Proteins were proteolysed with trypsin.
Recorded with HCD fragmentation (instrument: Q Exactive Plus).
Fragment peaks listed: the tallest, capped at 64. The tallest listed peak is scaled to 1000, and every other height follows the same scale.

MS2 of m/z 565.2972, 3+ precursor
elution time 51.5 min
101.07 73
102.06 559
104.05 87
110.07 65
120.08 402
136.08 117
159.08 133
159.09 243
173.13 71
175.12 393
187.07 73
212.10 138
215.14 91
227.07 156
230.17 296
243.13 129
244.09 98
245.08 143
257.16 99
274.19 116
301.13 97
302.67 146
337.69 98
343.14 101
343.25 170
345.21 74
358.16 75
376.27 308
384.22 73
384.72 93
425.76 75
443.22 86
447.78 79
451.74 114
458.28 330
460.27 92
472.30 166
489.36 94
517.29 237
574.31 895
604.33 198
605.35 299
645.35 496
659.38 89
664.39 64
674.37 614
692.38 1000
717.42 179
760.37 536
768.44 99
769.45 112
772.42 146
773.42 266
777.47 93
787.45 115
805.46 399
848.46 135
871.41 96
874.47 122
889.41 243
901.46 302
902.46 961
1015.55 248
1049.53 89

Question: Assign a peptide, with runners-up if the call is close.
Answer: [+229.1629]-IDFSLEDAGGWVR - 0.99

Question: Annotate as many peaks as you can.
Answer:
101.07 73 [none]
102.06 559 [immonium E]
104.05 87 [none]
110.07 65 [none]
120.08 402 [immonium F]
136.08 117 [none]
159.08 133 [internal DA-CO]
159.09 243 [immonium W]
173.13 71 [none]
175.12 393 [y1]
187.07 73 [internal DA]
212.10 138 [none]
215.14 91 [internal LE-CO]
227.07 156 [internal ED-H2O]
230.17 296 [whole tag]
243.13 129 [internal LE]
244.09 98 [internal DAG]
245.08 143 [internal ED]
257.16 99 [y2-NH3]
274.19 116 [y2]
301.13 97 [internal GGW]
302.67 146 [none]
337.69 98 [none]
343.14 101 [none]
343.25 170 [b1]
345.21 74 [none]
358.16 75 [internal LED]
376.27 308 [none]
384.22 73 [none]
384.72 93 [none]
425.76 75 [none]
443.22 86 [none]
447.78 79 [none]
451.74 114 [none]
458.28 330 [b2]
460.27 92 [y3]
472.30 166 [none]
489.36 94 [none]
517.29 237 [y4]
574.31 895 [y5]
604.33 198 [none]
605.35 299 [b3]
645.35 496 [y6]
659.38 89 [none]
664.39 64 [a4]
674.37 614 [b4-H2O]
692.38 1000 [b4]
717.42 179 [none]
760.37 536 [y7]
768.44 99 [none]
769.45 112 [none]
772.42 146 [none]
773.42 266 [none]
777.47 93 [a5]
787.45 115 [b5-H2O]
805.46 399 [b5]
848.46 135 [none]
871.41 96 [y8-H2O]
874.47 122 [none]
889.41 243 [y8]
901.46 302 [none]
902.46 961 [none]
1015.55 248 [none]
1049.53 89 [b7]

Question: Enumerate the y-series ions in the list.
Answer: y1, y2, y3, y4, y5, y6, y7 and y8.

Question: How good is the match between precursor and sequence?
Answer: Error in ppm: +1.4 (calculated m/z 565.2964).

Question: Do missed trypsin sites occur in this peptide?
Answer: Missed cleavages: none.

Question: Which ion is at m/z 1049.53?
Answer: The peak at m/z 1049.53 is b7: the first 7 residues (IDFSLED), charge 1+.